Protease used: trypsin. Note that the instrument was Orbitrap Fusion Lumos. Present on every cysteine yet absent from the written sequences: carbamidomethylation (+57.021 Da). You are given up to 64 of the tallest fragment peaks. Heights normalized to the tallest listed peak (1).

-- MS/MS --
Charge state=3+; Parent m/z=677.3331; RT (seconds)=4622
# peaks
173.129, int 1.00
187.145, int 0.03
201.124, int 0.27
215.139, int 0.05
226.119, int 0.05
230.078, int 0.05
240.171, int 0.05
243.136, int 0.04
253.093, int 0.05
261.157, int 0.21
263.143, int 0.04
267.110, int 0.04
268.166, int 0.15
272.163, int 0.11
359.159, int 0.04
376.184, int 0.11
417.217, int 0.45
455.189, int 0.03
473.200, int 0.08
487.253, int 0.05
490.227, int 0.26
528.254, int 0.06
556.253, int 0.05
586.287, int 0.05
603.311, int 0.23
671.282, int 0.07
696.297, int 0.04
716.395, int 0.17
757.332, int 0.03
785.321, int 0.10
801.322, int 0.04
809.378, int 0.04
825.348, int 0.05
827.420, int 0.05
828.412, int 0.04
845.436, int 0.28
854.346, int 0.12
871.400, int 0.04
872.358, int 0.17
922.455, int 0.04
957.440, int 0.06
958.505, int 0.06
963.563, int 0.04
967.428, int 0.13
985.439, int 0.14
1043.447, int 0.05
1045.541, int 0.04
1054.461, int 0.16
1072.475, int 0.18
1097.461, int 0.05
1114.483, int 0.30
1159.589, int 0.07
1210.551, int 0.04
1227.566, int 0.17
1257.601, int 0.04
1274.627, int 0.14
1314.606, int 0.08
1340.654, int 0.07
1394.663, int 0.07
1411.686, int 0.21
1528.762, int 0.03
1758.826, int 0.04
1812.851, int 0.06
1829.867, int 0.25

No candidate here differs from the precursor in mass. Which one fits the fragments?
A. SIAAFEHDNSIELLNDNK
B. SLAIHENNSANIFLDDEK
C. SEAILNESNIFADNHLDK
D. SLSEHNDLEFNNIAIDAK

Answer: A

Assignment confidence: 0.99
Identified fragments: a2 = 173.129, b2 = 201.124, int(IE-CO) = 215.139, int(DN) = 230.078, int(IE) = 243.136, int(HD) = 253.093, y2 = 261.157, int(EH) = 267.110, b3 = 272.163, y3-NH3 = 359.159, y3 = 376.184, y4-NH3 = 473.200, y4 = 490.227, y5-NH3 = 586.287, y5 = 603.311, y6 = 716.395, y7-H2O = 827.420, y7-NH3 = 828.412, y7 = 845.436, b8 = 871.400, a9 = 957.440, b9-H2O = 967.428, b9 = 985.439, y9 = 1045.541, b10-H2O = 1054.461, b10 = 1072.475, y10 = 1159.589, y11-NH3 = 1257.601, y11 = 1274.627, b12 = 1314.606, y12-NH3 = 1394.663, y12 = 1411.686, y15 = 1758.826, y16-NH3 = 1812.851, y16 = 1829.867